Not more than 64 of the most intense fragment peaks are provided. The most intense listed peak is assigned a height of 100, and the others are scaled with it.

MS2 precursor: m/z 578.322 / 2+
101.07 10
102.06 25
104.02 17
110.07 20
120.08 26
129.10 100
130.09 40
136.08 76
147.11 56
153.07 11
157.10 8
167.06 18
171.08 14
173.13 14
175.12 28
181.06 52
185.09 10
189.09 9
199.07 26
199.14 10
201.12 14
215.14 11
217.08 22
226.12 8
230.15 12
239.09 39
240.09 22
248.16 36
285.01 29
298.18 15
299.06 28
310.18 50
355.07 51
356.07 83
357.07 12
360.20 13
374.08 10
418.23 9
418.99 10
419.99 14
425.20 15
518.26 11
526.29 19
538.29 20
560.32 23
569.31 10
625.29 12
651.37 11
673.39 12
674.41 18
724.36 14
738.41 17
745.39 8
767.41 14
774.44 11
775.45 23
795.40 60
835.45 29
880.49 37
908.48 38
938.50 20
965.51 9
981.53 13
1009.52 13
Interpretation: [Gln->pyro-Glu]-QLDREVALTK
Assignment confidence: near certain, 99%
Mods: cyclisation to pyroglutamate on the N-terminus; Elemental formula: C50H86N14O17; Theoretical neutral mass: 1154.6295 Da; Share of listed intensity explained: 31%; Cleavages seen: 5 of 9; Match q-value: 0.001; Neutral mass: 1154.629 Da; Order taken from the database: Q1-E5
Explained peaks:
101.07 10 immonium Q
102.06 25 immonium E
104.02 17 ?
110.07 20 ?
120.08 26 ?
129.10 100 y1-H2O
130.09 40 y1-NH3
136.08 76 ?
147.11 56 y1
153.07 11 ?
157.10 8 ?
167.06 18 ?
171.08 14 ?
173.13 14 ?
175.12 28 ?
181.06 52 ?
185.09 10 ?
189.09 9 ?
199.07 26 ?
199.14 10 ?
201.12 14 ?
215.14 11 ?
217.08 22 ?
226.12 8 ?
230.15 12 y2-H2O
239.09 39 ?
240.09 22 ?
248.16 36 y2
285.01 29 ?
298.18 15 ?
299.06 28 ?
310.18 50 ?
355.07 51 ?
356.07 83 ?
357.07 12 ?
360.20 13 ?
374.08 10 ?
418.23 9 ?
418.99 10 ?
419.99 14 ?
425.20 15 ?
518.26 11 ?
526.29 19 ?
538.29 20 ?
560.32 23 ?
569.31 10 parent-H2O 2+
625.29 12 b5
651.37 11 ?
673.39 12 ?
674.41 18 ?
724.36 14 b6
738.41 17 ?
745.39 8 ?
767.41 14 a7
774.44 11 ?
775.45 23 ?
795.40 60 b7
835.45 29 ?
880.49 37 a8
908.48 38 b8
938.50 20 ?
965.51 9 ?
981.53 13 ?
1009.52 13 b9

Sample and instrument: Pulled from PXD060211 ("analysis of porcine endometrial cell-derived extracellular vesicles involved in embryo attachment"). Species sampled: Sus scrofa domesticus. Cleaved with trypsin. Which instrument? Q Exactive.